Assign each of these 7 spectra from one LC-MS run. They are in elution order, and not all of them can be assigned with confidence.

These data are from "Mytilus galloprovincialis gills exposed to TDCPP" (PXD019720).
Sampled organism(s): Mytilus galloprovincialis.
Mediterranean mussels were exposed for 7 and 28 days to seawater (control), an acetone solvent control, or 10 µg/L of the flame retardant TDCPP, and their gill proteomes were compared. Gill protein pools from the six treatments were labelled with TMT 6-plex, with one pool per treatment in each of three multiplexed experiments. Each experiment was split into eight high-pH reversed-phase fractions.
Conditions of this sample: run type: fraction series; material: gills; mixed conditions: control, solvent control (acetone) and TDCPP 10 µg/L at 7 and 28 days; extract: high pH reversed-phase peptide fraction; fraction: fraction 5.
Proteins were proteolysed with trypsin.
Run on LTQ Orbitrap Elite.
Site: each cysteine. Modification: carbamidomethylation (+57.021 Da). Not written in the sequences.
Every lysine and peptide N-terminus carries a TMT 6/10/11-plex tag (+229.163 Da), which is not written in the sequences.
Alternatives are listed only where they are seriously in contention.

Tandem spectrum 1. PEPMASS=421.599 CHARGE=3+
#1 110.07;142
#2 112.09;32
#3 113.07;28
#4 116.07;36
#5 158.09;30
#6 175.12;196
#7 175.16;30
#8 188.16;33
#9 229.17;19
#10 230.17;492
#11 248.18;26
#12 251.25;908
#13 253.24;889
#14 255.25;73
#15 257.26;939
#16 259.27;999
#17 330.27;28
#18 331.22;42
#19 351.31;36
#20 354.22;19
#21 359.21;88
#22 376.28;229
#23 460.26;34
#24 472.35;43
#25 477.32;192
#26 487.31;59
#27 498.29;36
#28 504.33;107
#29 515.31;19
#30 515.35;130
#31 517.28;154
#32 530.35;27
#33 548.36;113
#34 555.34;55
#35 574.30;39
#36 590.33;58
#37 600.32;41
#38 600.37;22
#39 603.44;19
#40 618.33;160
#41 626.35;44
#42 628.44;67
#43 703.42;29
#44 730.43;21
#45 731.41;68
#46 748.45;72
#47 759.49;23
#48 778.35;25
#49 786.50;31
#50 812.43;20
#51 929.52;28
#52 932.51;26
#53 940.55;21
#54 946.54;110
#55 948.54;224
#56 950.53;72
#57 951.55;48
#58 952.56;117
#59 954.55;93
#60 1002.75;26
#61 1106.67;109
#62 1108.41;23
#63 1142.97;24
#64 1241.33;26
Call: ETGTLKR
Confidence in the match: 85%
Identified fragments:
#1 110.07;142 "?"
#2 112.09;32 "R-NH3 immonium"
#3 113.07;28 "?"
#4 116.07;36 "?"
#5 158.09;30 "y1-NH3+"
#6 175.12;196 "y1+"
#7 175.16;30 "?"
#8 188.16;33 "?"
#9 229.17;19 "?"
#10 230.17;492 "whole tag"
#11 248.18;26 "?"
#12 251.25;908 "?"
#13 253.24;889 "?"
#14 255.25;73 "?"
#15 257.26;939 "?"
#16 259.27;999 "?"
#17 330.27;28 "?"
#18 331.22;42 "a1+"
#19 351.31;36 "?"
#20 354.22;19 "?"
#21 359.21;88 "b1+"
#22 376.28;229 "?"
#23 460.26;34 "b2+"
#24 472.35;43 "?"
#25 477.32;192 "?"
#26 487.31;59 "?"
#27 498.29;36 "?"
#28 504.33;107 "?"
#29 515.31;19 "?"
#30 515.35;130 "y2-NH3+"
#31 517.28;154 "b3+"
#32 530.35;27 "?"
#33 548.36;113 "?"
#34 555.34;55 "?"
#35 574.30;39 "?"
#36 590.33;58 "a4+"
#37 600.32;41 "b4-H2O+"
#38 600.37;22 "?"
#39 603.44;19 "?"
#40 618.33;160 "b4+"
#41 626.35;44 "?"
#42 628.44;67 "y3-NH3+"
#43 703.42;29 "a5+"
#44 730.43;21 "?"
#45 731.41;68 "b5+"
#46 748.45;72 "?"
#47 759.49;23 "?"
#48 778.35;25 "?"
#49 786.50;31 "y5-NH3+"
#50 812.43;20 "?"
#51 929.52;28 "?"
#52 932.51;26 "?"
#53 940.55;21 "?"
#54 946.54;110 "?"
#55 948.54;224 "?"
#56 950.53;72 "?"
#57 951.55;48 "?"
#58 952.56;117 "?"
#59 954.55;93 "?"
#60 1002.75;26 "?"
#61 1106.67;109 "?"
#62 1108.41;23 "?"
#63 1142.97;24 "?"
#64 1241.33;26 "?"

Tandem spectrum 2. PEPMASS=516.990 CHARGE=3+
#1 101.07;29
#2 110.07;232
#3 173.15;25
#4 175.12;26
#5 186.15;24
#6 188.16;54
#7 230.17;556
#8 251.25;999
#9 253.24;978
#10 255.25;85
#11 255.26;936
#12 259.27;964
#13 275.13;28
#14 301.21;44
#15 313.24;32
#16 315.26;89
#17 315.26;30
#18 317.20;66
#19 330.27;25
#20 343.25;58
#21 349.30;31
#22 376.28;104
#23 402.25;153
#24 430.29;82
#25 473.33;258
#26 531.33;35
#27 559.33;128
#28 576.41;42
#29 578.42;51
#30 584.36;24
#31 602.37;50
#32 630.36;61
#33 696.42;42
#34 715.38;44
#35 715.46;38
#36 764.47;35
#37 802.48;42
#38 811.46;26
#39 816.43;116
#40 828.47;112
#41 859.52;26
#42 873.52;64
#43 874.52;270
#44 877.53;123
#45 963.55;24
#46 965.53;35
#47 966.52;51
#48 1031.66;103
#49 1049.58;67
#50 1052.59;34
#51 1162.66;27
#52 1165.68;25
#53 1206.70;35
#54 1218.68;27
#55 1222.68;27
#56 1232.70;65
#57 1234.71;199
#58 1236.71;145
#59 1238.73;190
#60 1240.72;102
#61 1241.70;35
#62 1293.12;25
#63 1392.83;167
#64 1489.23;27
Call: ISAEADKK
Confidence in the match: 60%
Runners-up: LSEEQKK (5%)
Another sequence also explains some of the peaks.
Identified fragments (first sequence):
#1 101.07;29 "?"
#2 110.07;232 "?"
#3 173.15;25 "?"
#4 175.12;26 "?"
#5 186.15;24 "?"
#6 188.16;54 "?"
#7 230.17;556 "whole tag"
#8 251.25;999 "?"
#9 253.24;978 "?"
#10 255.25;85 "?"
#11 255.26;936 "?"
#12 259.27;964 "?"
#13 275.13;28 "?"
#14 301.21;44 "?"
#15 313.24;32 "?"
#16 315.26;89 "a1+"
#17 315.26;30 "?"
#18 317.20;66 "?"
#19 330.27;25 "?"
#20 343.25;58 "b1+"
#21 349.30;31 "?"
#22 376.28;104 "y1+"
#23 402.25;153 "?"
#24 430.29;82 "b2+"
#25 473.33;258 "a3+"
#26 531.33;35 "?"
#27 559.33;128 "?"
#28 576.41;42 "?"
#29 578.42;51 "?"
#30 584.36;24 "?"
#31 602.37;50 "a4+"
#32 630.36;61 "b4+"
#33 696.42;42 "?"
#34 715.38;44 "?"
#35 715.46;38 "?"
#36 764.47;35 "?"
#37 802.48;42 "?"
#38 811.46;26 "?"
#39 816.43;116 "b6+"
#40 828.47;112 "?"
#41 859.52;26 "?"
#42 873.52;64 "?"
#43 874.52;270 "?"
#44 877.53;123 "?"
#45 963.55;24 "?"
#46 965.53;35 "?"
#47 966.52;51 "?"
#48 1031.66;103 "?"
#49 1049.58;67 "?"
#50 1052.59;34 "?"
#51 1162.66;27 "?"
#52 1165.68;25 "?"
#53 1206.70;35 "y7+"
#54 1218.68;27 "?"
#55 1222.68;27 "?"
#56 1232.70;65 "?"
#57 1234.71;199 "?"
#58 1236.71;145 "?"
#59 1238.73;190 "?"
#60 1240.72;102 "?"
#61 1241.70;35 "?"
#62 1293.12;25 "?"
#63 1392.83;167 "?"
#64 1489.23;27 "?"

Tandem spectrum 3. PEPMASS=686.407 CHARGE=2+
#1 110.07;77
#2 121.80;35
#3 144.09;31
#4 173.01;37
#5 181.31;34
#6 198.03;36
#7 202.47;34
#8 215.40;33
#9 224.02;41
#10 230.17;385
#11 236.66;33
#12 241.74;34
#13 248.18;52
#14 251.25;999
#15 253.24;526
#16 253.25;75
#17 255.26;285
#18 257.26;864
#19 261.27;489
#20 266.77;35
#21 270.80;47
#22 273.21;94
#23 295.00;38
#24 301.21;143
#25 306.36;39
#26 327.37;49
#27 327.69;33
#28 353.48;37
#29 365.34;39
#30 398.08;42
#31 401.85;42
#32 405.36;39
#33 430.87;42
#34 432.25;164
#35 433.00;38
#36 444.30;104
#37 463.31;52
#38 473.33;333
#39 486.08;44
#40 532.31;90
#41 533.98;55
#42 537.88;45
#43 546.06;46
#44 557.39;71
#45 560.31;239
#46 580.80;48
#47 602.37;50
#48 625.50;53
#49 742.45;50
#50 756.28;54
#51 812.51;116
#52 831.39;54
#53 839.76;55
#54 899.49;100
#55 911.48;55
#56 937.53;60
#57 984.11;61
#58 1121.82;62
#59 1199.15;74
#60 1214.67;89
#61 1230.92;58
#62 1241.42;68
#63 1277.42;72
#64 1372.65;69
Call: no reliable match

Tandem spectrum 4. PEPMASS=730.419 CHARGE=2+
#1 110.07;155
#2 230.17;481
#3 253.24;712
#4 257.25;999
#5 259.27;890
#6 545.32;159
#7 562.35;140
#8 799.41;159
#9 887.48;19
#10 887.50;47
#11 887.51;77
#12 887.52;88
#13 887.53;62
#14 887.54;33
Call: TNQPEVWK
Confidence in the match: 75%
Identified fragments:
#1 110.07;155 "?"
#2 230.17;481 "whole tag"
#3 253.24;712 "?"
#4 257.25;999 "?"
#5 259.27;890 "?"
#6 545.32;159 "a3+"
#7 562.35;140 "y2+"
#8 799.41;159 "b5+"
#9 887.48;19 "?"
#10 887.50;47 "?"
#11 887.51;77 "?"
#12 887.52;88 "y5+"
#13 887.53;62 "?"
#14 887.54;33 "?"

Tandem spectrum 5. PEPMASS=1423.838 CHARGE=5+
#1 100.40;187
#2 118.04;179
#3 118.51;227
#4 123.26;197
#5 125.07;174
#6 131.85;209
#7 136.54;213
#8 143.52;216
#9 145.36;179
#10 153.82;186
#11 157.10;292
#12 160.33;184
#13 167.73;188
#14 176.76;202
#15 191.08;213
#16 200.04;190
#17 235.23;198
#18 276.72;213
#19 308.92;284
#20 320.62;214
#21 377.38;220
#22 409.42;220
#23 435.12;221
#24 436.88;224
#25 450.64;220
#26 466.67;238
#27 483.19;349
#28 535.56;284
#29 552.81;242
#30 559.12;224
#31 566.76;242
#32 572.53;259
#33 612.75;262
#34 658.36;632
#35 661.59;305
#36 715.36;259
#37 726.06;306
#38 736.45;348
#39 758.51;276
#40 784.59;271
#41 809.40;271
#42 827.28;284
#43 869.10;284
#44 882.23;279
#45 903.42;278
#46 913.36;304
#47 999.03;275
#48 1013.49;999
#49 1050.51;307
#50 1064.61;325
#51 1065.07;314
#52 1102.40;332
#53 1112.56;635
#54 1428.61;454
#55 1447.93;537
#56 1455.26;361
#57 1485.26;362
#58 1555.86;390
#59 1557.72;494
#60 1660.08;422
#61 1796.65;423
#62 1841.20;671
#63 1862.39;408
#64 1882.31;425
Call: unidentified

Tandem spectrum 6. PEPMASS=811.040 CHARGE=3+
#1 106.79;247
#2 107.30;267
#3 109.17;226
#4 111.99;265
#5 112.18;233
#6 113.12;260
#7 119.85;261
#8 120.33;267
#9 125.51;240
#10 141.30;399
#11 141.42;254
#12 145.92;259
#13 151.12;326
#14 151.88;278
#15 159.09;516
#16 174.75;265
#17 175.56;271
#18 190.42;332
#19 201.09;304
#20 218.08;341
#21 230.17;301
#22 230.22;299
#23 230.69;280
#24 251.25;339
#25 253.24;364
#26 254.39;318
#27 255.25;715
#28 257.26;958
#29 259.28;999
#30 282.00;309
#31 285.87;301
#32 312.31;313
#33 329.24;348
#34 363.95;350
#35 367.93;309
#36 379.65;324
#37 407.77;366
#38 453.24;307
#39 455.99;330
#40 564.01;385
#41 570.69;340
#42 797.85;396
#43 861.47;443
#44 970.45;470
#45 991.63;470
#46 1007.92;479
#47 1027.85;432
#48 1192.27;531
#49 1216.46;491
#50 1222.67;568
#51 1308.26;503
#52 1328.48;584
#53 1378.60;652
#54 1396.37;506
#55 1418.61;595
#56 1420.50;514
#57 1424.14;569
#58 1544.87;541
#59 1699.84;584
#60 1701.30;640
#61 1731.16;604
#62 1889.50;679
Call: no peptide assigned

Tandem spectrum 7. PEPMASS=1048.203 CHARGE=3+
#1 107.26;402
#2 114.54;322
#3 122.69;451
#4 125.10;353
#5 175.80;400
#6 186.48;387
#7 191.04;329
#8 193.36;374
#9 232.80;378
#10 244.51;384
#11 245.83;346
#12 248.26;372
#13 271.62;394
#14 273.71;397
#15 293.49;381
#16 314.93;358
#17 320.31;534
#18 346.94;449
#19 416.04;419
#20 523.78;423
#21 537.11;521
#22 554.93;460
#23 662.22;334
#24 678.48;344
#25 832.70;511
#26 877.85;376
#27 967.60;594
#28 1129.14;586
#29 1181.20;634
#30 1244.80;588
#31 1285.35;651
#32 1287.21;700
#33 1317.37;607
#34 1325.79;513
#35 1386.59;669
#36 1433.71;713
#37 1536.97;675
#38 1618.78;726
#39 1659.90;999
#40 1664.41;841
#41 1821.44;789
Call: no confident match